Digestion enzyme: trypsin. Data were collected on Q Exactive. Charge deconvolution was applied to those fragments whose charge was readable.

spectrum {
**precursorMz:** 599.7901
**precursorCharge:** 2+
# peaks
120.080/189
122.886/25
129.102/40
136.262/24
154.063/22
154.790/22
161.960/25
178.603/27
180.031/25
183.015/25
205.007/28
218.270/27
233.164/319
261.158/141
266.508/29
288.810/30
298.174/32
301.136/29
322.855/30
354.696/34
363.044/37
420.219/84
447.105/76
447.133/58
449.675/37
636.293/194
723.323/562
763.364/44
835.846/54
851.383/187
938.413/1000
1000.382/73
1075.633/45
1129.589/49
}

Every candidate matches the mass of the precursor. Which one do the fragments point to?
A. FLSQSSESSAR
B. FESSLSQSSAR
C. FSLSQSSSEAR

FLSQSSESSAR, candidate A. Looking at matched b and y ions, we get 6 for A, 1 for B and 2 for C.

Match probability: 99%
Fragment annotation: 938.413 (y9), 723.323 (y7), 233.164 (a2), 636.293 (y6), 120.080 (Imm-F), 851.383 (y8), 261.158 (b2), 420.219 (y4)